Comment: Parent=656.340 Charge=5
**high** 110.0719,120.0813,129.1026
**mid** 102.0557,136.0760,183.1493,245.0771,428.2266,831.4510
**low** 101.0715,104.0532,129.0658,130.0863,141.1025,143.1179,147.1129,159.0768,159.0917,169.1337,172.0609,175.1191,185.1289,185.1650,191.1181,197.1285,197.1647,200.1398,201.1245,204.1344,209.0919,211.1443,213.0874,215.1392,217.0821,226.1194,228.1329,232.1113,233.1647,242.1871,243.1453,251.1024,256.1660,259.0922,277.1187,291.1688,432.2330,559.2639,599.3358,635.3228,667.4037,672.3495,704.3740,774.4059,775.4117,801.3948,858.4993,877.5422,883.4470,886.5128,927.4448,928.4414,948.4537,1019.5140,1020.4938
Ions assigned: [(102.0557, "imm E"), (104.0532, "imm M"), (110.0719, "imm H"), (120.0813, "imm F"), (129.1026, "y1-H2O"), (130.0863, "y1-NH3"), (147.1129, "y1"), (204.1344, "y2"), (242.1871, "b2"), (291.1688, "y3"), (428.2266, "y4"), (559.2639, "y5"), (599.3358, "b10^2"), (672.3495, "y6"), (801.3948, "y7"), (883.4470, "y15^2"), (948.4537, "y8"), (1019.5140, "y9")]
What it could be: {"KIKVDEFVTHNLSFDEINKAFELMHSGK at M+1": "60%", "KIKVDEFVTHNLSFDEIN[Deamidated]KAFELMHSGK": "25%", "KIKVDEFVTHN[Deamidated]LSFDEINKAFELMHSGK": "5%"}
Source protein: Alcohol dehydrogenase class-3 (ADH5, P11766); Position in protein: 339-366; Observed mass: 3276.664 Da (M+1 peak)

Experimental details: The specimen is from Homo sapiens. Sample conditions: material: peripheral blood mononuclear cells; treatment: inflammatory stimulation; extract: cytoplasmic protein fraction; method: Q Exactive, shotgun LC-MS/MS. For digestion, trypsin was used. Dissociation method: HCD.